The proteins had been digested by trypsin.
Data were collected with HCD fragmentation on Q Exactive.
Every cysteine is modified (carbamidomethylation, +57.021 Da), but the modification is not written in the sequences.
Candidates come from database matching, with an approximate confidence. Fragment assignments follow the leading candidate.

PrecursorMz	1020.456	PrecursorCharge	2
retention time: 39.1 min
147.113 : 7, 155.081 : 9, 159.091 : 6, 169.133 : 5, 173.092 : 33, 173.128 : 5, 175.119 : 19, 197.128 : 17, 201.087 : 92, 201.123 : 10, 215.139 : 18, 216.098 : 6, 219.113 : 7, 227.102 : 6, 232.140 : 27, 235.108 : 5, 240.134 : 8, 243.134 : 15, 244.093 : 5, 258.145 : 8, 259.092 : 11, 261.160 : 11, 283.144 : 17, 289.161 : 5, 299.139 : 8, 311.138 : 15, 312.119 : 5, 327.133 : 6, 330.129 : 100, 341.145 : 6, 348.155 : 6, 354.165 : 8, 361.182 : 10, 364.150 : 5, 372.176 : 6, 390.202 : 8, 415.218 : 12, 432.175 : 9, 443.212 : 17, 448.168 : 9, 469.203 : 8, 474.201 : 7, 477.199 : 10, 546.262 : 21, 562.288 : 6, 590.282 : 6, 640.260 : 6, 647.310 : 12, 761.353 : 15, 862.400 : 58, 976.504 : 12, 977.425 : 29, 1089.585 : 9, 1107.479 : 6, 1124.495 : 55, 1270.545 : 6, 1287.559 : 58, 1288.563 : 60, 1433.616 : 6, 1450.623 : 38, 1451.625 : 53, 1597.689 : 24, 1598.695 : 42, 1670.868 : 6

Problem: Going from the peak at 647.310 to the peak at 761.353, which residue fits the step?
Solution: A residue mass of 114.043, that of asparagine (N), matches the observed gap of 114.043.

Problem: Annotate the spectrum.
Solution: 173.092 [a2+], 175.119 [y1+], 201.087 [b2+], 215.139 [int EI-CO], 216.098 [int TN], 232.140 [y2+], 243.134 [int EI], 259.092 [int EE], 261.160 [int IF], 283.144 [int FY-CO], 299.139 [int YY-CO], 311.138 [int FY], 312.119 [b3-H2O+], 327.133 [int YY], 330.129 [b3+], 354.165 [int EEI-H2O], 361.182 [y3+], 364.150 [int FDT], 372.176 [int EEI], 390.202 [int EIF], 415.218 [a4+], 432.175 [int DTNT], 443.212 [b4+], 474.201 [int FYY], 546.262 [y5+], 562.288 [a5+], 590.282 [b5+], 647.310 [y6+], 761.353 [y7+], 862.400 [y8+], 977.425 [y9+], 1107.479 [y10-NH3+], 1124.495 [y10+], 1287.559 [y11+], 1288.563 [y11+ isotope], 1450.623 [y12+], 1451.625 [y12+ isotope], 1597.689 [y13+], 1598.695 [y13+ isotope]

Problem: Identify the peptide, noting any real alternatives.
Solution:
  AEEIFYYFDTNTGQEGR (confidence 99%)

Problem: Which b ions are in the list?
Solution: b2, b3, b4 and b5.

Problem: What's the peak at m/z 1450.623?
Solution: Ion: y12+. m/z: 1450.623. Corresponds to the last 12 residues (YYFDTNTGQEGR), charge 1+.

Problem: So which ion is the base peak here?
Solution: The m/z 330.129 peak is b3+, meaning the first 3 residues (AEE), charge 1+.